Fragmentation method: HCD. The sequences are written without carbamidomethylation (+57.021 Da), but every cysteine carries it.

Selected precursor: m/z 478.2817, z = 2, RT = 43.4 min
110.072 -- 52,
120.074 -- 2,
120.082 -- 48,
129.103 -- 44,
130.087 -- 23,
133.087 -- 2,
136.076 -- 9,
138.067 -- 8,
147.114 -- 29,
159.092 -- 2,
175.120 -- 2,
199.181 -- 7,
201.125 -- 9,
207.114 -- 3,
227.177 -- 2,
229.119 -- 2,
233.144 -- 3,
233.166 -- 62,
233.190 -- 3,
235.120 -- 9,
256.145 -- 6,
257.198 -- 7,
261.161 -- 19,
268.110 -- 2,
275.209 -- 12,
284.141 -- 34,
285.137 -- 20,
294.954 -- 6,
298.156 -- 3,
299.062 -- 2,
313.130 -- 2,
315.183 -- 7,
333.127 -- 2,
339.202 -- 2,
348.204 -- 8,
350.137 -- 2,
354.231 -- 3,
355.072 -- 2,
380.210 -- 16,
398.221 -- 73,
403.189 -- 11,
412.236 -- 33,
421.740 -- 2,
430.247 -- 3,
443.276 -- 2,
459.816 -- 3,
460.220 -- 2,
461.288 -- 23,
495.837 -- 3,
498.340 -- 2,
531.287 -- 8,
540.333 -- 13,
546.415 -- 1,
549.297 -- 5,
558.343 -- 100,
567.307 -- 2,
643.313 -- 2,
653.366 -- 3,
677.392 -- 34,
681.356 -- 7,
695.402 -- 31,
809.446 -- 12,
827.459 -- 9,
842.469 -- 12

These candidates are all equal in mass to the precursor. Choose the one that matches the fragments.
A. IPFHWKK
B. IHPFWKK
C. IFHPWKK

The answer is C, IFHPWKK. Matching the b and y ions to the spectrum gives 7 for A, 8 for B and 12 for C.

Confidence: very strong, 99%
What each peak is: 558.34 [y4], 398.22 [b3], 233.17 [a2], 110.07 [imm(H)], 120.08 [imm(F)], 129.10 [y1-H2O], 284.14 [int PW], 412.24 [int PWK], 695.40 [y5], 147.11 [y1], 130.09 [y1-NH3], 461.29 [y3], 285.14 [int FH], 261.16 [b2], 380.21 [b3-H2O], 540.33 [y4-H2O], 809.45 [b6], 842.47 [y6], 275.21 [y2], 235.12 [int HP], 348.20 [y5++], 681.36 [b5], 257.20 [y2-H2O], 315.18 [int WK], 256.15 [int PW-CO], 549.30 [int HPWK], 443.28 [y3-H2O], 159.09 [imm(W)], 421.74 [y6++]